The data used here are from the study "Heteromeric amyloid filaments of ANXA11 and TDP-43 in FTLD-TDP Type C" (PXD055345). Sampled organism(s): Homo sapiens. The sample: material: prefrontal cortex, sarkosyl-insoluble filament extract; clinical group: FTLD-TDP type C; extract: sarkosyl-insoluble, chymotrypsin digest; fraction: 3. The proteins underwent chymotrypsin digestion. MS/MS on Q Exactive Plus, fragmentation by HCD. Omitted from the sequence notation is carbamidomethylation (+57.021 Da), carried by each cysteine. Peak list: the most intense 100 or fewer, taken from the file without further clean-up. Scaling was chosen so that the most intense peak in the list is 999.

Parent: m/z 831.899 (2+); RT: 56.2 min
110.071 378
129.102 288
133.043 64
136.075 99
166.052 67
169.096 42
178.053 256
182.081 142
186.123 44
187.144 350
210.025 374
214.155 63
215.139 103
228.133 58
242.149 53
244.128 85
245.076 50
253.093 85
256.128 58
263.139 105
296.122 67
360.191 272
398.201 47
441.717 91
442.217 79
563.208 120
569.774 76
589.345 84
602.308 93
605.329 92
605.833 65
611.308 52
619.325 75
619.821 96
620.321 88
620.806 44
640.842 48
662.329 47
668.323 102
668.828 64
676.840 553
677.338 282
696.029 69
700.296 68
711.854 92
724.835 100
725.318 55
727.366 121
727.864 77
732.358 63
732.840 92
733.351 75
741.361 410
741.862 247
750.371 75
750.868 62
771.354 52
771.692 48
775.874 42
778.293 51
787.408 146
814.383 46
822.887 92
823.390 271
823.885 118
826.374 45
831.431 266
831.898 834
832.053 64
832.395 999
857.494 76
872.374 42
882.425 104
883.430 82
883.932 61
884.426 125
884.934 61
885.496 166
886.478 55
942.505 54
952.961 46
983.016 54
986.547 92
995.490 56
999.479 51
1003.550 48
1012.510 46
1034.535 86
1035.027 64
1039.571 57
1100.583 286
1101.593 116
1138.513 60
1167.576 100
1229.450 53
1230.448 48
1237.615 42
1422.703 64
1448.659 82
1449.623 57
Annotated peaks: 182.081: y1; 563.208: y4; 778.293: y6; 1448.659: y12; 724.835: y12(2+); 215.139: b2; 602.308: b5; 885.496: b8; 986.547: b9; 1100.583: b10; 619.325: b11(2+); 676.840: b12(2+); 741.361: b13(2+); 668.323: b12-17(2+); 732.358: b13-18(2+); 732.840: b13-17(2+); 187.144: a2; 822.887: precursor-18(2+); 823.390: precursor-17(2+); 831.898: precursor(2+); 245.076: internal-DE; 253.093: internal-HD; 110.071: imm H; 133.043: imm C(cam); 136.075: imm Y; 668.828: b12-17(2+)+i; 677.338: b12(2+)+i; 741.862: b13(2+)+i; 823.885: precursor-17(2+)+i; 832.395: precursor(2+)+i; 1101.593: b10+i
Top candidate: TICARIGITNHDEY - 0.99
Elemental formula: C70H111N21O24S
Theoretical neutral mass: 1661.7832 Da
Matched intensity: 53%
Backbone bonds with an ion: 8 of 13
Taxon: Homo sapiens